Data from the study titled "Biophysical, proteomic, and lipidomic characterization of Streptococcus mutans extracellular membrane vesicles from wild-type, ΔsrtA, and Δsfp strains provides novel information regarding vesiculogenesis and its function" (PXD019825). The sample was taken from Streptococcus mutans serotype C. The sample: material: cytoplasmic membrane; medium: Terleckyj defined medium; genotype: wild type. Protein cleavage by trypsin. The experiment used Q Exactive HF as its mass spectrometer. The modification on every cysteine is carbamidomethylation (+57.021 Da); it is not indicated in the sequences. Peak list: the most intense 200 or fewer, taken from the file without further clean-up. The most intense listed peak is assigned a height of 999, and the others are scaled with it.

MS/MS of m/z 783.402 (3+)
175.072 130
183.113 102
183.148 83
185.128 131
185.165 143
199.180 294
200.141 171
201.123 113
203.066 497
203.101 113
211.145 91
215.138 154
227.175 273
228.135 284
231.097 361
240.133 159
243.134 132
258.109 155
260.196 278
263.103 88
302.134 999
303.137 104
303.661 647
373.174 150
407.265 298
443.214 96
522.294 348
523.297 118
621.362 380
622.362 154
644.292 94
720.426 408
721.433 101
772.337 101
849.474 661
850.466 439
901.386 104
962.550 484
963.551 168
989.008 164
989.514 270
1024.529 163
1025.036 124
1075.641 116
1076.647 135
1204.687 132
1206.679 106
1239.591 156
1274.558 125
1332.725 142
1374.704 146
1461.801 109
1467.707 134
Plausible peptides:
1. SDVAGAEEEKQELIEVVDFLK | firm, 99%
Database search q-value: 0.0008 | Protein: ATP-dependent zinc metalloprotease FtsH (ftsH, A0AAX1K1F0) | Protein's organism: Streptococcus mutans | Measured neutral mass: 2347.184 Da | Peptide ends: one end was not made by the enzyme
Peaks accounted for: 175.07 (a2); 199.18 (int(LI-28)); 203.07 (b2); 215.14 (int(EL-28)); 227.18 (int(LI)); 228.14 (int(VAG)); 243.13 (int(EL)); 258.11 (int(QE)); 260.20 (y2); 263.10 (int(DF)); 302.13 (b3); 303.14 (b3 M+1); 373.17 (b4); 407.27 (y3); 443.21 (int(EVVD)); 522.29 (y4); 523.30 (y4 M+1); 621.36 (y5); 622.36 (y5 M+1); 720.43 (y6); 721.43 (y6 M+1); 849.47 (y7); 962.55 (y8); 963.55 (y8 M+1); 1075.64 (y9); 1076.65 (y9 M+1); 1204.69 (y10); 1332.73 (y11)